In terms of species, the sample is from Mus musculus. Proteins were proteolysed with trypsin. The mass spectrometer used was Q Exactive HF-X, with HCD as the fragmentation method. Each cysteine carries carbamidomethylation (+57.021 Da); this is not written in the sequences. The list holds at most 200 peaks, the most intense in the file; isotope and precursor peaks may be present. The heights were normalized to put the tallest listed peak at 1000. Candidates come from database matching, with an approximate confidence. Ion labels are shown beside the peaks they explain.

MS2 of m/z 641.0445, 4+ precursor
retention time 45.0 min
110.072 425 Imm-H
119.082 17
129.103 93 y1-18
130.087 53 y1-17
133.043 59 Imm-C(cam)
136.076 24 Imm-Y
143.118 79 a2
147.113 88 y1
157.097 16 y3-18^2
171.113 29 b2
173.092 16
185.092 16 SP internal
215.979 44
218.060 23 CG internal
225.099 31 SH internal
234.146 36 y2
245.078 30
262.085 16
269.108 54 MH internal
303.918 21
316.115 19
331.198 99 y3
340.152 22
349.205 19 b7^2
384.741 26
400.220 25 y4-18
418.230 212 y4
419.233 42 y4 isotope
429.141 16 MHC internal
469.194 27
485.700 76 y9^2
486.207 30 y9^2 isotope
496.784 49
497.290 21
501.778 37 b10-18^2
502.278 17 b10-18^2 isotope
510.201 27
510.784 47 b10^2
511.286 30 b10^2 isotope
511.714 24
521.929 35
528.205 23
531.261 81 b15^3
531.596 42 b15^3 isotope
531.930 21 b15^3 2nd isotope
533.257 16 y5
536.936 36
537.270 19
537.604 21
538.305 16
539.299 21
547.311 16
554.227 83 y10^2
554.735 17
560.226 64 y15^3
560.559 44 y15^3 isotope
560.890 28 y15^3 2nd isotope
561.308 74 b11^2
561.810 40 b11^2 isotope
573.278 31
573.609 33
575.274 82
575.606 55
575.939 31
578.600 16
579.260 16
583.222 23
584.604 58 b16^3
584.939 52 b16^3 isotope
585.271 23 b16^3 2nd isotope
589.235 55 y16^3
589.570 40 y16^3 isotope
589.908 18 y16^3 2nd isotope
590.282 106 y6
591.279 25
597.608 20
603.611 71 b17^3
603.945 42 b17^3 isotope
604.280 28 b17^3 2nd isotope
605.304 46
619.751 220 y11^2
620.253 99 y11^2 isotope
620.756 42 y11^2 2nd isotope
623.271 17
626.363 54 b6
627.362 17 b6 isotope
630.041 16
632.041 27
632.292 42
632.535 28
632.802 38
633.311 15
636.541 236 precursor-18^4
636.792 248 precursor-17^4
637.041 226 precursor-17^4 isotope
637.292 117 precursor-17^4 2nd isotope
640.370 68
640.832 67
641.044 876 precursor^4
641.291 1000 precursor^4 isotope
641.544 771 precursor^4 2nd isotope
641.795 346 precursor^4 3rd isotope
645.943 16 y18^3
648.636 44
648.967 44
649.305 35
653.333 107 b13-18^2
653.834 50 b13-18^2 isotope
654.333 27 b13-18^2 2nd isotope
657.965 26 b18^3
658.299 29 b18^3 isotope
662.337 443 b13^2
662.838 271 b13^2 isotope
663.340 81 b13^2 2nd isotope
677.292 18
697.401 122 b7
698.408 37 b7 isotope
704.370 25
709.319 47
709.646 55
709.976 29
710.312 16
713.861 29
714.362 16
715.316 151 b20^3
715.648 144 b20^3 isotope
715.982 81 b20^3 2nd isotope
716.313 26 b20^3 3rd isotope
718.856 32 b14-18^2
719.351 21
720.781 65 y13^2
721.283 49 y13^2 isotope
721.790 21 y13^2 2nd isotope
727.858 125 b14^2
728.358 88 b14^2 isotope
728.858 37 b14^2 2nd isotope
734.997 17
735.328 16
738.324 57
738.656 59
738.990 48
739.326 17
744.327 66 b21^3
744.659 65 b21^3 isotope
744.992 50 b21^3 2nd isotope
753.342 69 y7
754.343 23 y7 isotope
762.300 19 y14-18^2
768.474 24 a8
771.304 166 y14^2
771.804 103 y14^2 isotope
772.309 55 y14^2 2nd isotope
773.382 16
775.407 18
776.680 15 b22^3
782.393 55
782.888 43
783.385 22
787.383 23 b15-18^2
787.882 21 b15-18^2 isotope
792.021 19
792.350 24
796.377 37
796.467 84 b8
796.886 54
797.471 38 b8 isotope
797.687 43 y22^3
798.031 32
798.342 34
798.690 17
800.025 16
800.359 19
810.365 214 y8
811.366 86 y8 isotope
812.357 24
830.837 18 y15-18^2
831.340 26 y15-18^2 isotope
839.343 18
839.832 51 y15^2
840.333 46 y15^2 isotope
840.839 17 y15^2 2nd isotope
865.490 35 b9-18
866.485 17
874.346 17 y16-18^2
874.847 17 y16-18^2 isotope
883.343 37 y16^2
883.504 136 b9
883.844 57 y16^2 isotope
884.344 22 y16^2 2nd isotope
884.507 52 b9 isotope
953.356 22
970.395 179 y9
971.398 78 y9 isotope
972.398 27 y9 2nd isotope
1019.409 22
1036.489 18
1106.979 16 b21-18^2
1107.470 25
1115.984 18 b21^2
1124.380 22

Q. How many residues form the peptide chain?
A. The peptide has 24 residues.

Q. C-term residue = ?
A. Lysine [K].

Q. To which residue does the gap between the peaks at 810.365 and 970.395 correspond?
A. gap=160.030; residue=cysteine (C) with carbamidomethylation; residue mass=160.031

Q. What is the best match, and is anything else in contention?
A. AVGRLEAVSHTSDMHCGYGDSPSK, probability 0.99
Another precursor seems to contribute: VFTCAVGSTANR/2 at m/z 641.82, with 579.260 b5; 605.304 y6; 704.370 y7; 775.407 y8; 1036.489 y10